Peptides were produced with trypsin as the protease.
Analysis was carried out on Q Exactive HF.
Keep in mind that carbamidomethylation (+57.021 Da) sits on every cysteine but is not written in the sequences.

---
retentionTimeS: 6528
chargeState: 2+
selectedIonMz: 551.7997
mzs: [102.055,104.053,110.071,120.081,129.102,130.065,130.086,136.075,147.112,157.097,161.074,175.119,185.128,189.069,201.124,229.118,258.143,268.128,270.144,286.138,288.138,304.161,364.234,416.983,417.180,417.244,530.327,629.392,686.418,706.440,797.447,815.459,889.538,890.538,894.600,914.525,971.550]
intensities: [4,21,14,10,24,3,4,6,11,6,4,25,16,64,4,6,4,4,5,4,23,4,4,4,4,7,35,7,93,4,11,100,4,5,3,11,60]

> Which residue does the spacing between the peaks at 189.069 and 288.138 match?
They sit 99.069 apart, and that matches valine (V) (residue mass 99.068).

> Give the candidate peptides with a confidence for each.
MGVEGVLLER
Estimated confidence: confident, 99%

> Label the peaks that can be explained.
[(175.119, "y1"), (304.161, "y2"), (417.244, "y3"), (530.327, "y4"), (629.392, "y5"), (686.418, "y6"), (815.459, "y7"), (914.525, "y8"), (971.550, "y9"), (189.069, "b2"), (288.138, "b3"), (417.180, "b4"), (797.447, "y7-H2O"), (161.074, "a2"), (129.102, "int. GV-CO"), (157.097, "int. GV"), (201.124, "int. VE-CO"), (229.118, "int. VE"), (268.128, "int. GVE-H2O"), (286.138, "int. GVE"), (102.055, "Imm-E"), (104.053, "Imm-M")]

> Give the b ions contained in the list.
b2, b3 and b4.

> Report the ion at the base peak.
m/z 815.459 corresponds to y7, i.e. the last 7 residues (EGVLLER), charge 1+.

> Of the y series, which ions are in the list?
y1, y2, y3, y4, y5, y6, y7, y8 and y9.

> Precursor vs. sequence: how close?
With a calculated m/z of 551.7999, the error comes to -0.3 ppm.